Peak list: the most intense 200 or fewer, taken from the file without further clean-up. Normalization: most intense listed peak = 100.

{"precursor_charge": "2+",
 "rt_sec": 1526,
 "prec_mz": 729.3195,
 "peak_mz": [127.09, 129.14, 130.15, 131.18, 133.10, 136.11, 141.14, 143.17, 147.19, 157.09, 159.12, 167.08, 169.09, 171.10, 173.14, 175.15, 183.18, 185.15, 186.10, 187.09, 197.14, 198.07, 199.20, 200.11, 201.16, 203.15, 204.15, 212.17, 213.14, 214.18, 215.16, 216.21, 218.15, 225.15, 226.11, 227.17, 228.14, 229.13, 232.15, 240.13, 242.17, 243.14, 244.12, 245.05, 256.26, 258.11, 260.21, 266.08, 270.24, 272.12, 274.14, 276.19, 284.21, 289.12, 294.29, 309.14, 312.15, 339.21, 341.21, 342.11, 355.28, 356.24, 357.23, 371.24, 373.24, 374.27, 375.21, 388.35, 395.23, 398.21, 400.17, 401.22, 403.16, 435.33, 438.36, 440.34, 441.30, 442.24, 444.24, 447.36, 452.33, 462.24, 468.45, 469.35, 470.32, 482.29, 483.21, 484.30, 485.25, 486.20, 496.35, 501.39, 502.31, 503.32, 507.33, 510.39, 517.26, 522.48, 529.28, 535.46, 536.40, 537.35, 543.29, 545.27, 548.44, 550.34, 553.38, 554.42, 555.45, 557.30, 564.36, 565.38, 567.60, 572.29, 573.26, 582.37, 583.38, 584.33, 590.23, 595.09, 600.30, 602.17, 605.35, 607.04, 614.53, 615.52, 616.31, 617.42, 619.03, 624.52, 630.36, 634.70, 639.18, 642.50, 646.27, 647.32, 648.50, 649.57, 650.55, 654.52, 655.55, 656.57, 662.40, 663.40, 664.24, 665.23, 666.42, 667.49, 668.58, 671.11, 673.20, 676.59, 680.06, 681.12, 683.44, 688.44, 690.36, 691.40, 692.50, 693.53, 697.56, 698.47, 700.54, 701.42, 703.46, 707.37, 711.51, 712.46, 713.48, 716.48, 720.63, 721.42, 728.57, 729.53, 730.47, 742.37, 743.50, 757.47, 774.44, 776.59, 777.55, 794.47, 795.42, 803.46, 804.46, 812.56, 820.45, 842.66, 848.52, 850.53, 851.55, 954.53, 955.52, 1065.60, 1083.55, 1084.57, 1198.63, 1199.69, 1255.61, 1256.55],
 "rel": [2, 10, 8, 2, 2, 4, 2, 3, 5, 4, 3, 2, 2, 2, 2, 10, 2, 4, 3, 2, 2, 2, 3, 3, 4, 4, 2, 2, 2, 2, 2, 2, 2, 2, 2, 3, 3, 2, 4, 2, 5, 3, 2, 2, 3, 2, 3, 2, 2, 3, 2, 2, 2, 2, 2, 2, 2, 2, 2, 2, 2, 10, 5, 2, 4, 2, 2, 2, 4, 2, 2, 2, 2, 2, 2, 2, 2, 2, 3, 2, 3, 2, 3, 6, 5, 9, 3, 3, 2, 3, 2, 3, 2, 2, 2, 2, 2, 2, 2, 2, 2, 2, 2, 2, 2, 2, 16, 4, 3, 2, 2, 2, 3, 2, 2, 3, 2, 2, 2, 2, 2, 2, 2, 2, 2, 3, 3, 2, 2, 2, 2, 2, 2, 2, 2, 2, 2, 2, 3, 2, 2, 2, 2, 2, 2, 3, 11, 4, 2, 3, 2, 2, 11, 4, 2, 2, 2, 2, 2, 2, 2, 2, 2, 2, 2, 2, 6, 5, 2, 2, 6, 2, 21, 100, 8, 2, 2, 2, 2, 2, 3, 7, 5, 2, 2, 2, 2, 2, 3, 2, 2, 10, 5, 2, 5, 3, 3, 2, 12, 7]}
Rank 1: TTGDEC[Carbamidomethyl]QIASYGR
Estimated probability: 99%
Modifications: carbamidomethylation on C6; Elemental formula: C58H92N18O24S; Theoretical neutral mass: 1456.6253 Da; Precursor error: -0.6 ppm; Matched intensity: 22%; Bond coverage: 9 of 12; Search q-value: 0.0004; From protein: MAM and LDL-receptor class A domain-containing protein 1-like (A0A913XHN7); Observed mass: 1456.624 Da
Marked peaks:
y3 +YGR 395.23
y4 +S 482.29
y5 +A 553.38
y6 +I 666.42
y7 +Q 794.47
y8 +C[Carbamidomethyl] 954.53
y9 +E 1083.55
y10 +D 1198.63
y11 +G 1255.61
b2 +TT 203.15
b3 +G 260.21
b4 +D 375.21
y2-H2O 214.18
b2-H2O 185.15
b3-H2O 242.17
b5-H2O 486.20
b6-H2O 646.27
y1 or a2 175.15
precursor-H2O(2+) 720.63
imm. Y 136.11
y4 13C 483.21
y5 13C 554.42
y6 13C 667.49
y8 13C 955.52
y9 13C 1084.57
y10 13C 1199.69
y11 13C 1256.55

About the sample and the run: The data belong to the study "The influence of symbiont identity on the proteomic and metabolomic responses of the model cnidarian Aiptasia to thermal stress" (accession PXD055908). The sample was obtained from Exaiptasia diaphana. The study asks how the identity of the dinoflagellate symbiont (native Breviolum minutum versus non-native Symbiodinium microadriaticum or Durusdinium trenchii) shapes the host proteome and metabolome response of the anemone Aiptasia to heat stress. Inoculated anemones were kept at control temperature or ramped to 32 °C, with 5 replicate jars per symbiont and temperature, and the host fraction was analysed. Proteins were digested with trypsin. Instrument: Orbitrap Fusion Lumos; fragmentation: HCD. Fragment m/z values are accurate only to about 0.5.